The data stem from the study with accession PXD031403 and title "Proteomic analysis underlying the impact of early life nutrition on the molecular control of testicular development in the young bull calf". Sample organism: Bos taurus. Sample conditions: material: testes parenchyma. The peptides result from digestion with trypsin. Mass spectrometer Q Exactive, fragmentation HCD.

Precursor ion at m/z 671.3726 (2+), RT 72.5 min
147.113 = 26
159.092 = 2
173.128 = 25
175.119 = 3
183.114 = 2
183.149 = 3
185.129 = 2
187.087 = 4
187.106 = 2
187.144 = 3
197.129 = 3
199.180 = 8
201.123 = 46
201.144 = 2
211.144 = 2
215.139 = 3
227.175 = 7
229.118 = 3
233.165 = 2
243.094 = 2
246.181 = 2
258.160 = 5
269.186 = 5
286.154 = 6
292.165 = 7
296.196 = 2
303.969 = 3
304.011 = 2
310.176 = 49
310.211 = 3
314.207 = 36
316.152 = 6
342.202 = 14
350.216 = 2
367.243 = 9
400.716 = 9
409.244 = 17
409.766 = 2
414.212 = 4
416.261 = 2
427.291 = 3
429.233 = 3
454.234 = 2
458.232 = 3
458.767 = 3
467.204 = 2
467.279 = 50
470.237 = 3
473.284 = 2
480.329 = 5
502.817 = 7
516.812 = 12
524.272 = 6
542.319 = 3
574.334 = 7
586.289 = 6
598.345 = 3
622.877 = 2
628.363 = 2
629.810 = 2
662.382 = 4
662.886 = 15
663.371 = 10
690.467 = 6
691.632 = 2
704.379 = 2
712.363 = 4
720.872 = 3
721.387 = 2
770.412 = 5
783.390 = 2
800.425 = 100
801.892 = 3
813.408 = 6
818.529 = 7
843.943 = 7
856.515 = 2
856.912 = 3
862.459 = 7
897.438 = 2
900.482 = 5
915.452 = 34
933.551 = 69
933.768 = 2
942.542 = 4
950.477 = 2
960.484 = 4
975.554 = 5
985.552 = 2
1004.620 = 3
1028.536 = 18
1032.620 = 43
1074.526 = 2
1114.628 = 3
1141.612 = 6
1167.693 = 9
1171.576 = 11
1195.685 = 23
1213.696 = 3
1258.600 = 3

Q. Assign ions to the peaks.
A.
175.119 y1 +R
416.261 y3 +QL
473.284 y4 +G
574.334 y5 +T
800.425 y7 +PE
400.716 y7++
915.452 y8 +D
458.232 y8++
1028.536 y9 +L
1141.612 y10 +L
201.123 b2 +SL
314.207 b3 +L
427.291 b4 +L
542.319 b5 +D
897.438 y8-H2O
183.114 b2-H2O
296.196 b3-H2O
173.128 a2
342.202 int LLD

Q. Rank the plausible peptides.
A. SLLLDPETGQLR
Assignment confidence: 0.99

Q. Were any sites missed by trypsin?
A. No, none.